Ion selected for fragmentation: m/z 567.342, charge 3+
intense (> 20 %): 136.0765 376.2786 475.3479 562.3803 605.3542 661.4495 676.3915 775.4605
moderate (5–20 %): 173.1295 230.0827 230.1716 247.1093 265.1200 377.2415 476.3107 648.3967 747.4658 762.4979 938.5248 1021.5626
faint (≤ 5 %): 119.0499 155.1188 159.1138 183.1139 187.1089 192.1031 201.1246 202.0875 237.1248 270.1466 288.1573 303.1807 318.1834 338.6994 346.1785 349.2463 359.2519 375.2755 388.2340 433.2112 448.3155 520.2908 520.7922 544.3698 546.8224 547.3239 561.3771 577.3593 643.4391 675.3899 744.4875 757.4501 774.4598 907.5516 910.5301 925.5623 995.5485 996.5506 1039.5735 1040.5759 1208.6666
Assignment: [TMT6plex]-FVEAVYTVSVK[TMT6plex]
How sure: confident
Close rivals: -
Modifications: a TMT 6/10/11-plex tag on the N-terminus and a TMT 6/10/11-plex tag on K11
Calculated mass: 1698.9962 Da
Explained intensity: 93%
Bond coverage: 10 of 10
Protein match: Putative cell wall binding repeat 2-containing protein (Dhaf_4483, B8FWI6)
Organism: Desulfitobacterium hafniense
Observed mass: 1699.004 Da
Order not fixed by the main ion series: none
Identified fragments: 676.3915 (b4); 562.3803 (y3); 775.4605 (b5); 376.2786 (y1); 136.0765 (imm(Y)); 605.3542 (b3); 475.3479 (y2); 661.4495 (y4); 230.1716 (intact tag); 247.1093 (internal YT-H2O); 938.5248 (b6); 1021.5626 (b7-H2O); 476.3107 (b2); 762.4979 (y5); 377.2415 (b1); 173.1295 (internal TV-CO); 747.4658 (a5); 648.3967 (a4); 265.1200 (internal YT); 159.1138 (internal VS-CO); 237.1248 (internal YT-CO); 577.3593 (a3); 270.1466 (internal TVS-H2O); 1040.5759 (b7 iso1); 925.5623 (y6); 1039.5735 (b7); 349.2463 (a1); 544.3698 (y3-H2O); 187.1089 (internal VS); 201.1246 (internal TV); 448.3155 (a2); 910.5301 (a6); 907.5516 (y6-H2O); 288.1573 (internal TVS); 359.2519 (y1-NH3); 757.4501 (b5-H2O); 744.4875 (y5-H2O); 183.1139 (internal TV-H2O); 643.4391 (y4-H2O)

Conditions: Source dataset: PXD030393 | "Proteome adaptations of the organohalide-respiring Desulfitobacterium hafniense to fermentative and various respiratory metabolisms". The biological source of the sample is Desulfitobacterium hafniense DCB-2. Conditions of this sample: strain: DCB-2; material: cells; extract: OFF-Gel peptide fraction; fraction: 04. Digested with trypsin. These are HCD spectra acquired on Orbitrap Fusion Lumos.